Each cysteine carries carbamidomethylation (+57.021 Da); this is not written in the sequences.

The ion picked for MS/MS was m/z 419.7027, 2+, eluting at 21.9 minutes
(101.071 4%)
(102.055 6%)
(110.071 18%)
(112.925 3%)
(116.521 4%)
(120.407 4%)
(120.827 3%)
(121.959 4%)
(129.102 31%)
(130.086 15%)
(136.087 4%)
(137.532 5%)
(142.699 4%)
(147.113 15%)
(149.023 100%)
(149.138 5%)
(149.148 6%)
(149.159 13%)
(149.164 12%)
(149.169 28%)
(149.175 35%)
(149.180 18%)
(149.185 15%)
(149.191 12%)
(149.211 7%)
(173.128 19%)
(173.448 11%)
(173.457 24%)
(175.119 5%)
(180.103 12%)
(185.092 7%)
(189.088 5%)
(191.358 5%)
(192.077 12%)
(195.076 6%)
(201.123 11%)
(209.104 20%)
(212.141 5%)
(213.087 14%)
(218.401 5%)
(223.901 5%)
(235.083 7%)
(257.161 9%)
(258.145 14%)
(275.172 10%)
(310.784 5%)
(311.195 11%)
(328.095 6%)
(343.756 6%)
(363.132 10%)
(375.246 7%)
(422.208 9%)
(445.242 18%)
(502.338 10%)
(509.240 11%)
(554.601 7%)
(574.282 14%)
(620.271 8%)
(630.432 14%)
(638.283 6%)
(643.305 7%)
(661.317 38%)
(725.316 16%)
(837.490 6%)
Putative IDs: {"LSESM[+15.9949]QK": "near certain"}
Modified residues: oxidation on M5 | Formula: C33H59N9O14S | Monoisotopic mass: 837.3902 Da | Explained intensity: 32% | Cleavages seen: 6 of 6 | Protein: UPF0735 ACT domain-containing protein FN1487 (FN1487, Q8RDM5) | Precursor neutral mass: 837.391 Da | Order not fixed by the main ion series: none
Marked peaks:
147.113  y1
275.172  y2
422.208  y3
509.240  y4
638.283  y5
725.316  y6
201.123  b2
129.102  y1-H2O
130.086  y1-NH3
257.161  y2-H2O
258.145  y2-NH3
445.242  y4-CH4SO
574.282  y5-CH4SO
620.271  y5-H2O
661.317  y6-CH4SO
173.128  a2
101.071  Imm-Q
102.055  Imm-E

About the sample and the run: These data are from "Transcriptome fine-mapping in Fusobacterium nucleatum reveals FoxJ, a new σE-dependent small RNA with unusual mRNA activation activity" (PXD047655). The sample derives from Fusobacterium nucleatum subsp. nucleatum ATCC 23726. Sample details: strain: ATCC 23726; material: cells; genome: NZ_CP028109.1. The digesting enzyme was trypsin. MS2 spectra: HCD, acquired on Orbitrap Fusion.